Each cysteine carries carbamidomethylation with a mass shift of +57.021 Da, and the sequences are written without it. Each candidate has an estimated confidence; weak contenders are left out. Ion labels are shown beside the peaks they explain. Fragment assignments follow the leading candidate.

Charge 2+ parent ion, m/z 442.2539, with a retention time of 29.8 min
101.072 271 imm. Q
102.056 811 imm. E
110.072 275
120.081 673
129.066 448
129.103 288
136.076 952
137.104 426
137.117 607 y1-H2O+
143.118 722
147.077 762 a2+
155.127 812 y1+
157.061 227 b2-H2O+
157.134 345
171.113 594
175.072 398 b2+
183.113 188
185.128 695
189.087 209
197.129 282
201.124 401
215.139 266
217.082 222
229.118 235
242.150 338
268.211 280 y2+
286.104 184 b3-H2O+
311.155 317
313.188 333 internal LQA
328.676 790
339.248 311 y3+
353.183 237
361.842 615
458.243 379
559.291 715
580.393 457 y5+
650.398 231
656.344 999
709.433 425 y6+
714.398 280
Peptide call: SSELQAIK[Label:13C(6)15N(2)]
Probability: 99%
Runners-up: none in contention
Modifications: a heavy SILAC label on K8
Chemical formula: C31[13C]6H66N8[15N]2O14
Explained intensity: 33%
From protein: RNA-binding protein Raly (RALY, Q9UKM9)
Protein positions: 184-191
Neutral mass: 882.493 Da
Stretches of unproven order: L4-Q5

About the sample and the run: The sample: organism: Homo sapiens; hepatitis C virus; strain: Huh7.5; material: cell lysate streptavidin pull-down; extract: biotinylated proteins, streptavidin enrichment, in-gel trypsin digest. The peptides come from proteins digested with trypsin. The peptide ions were fragmented by HCD; the mass spectrometer was Q Exactive.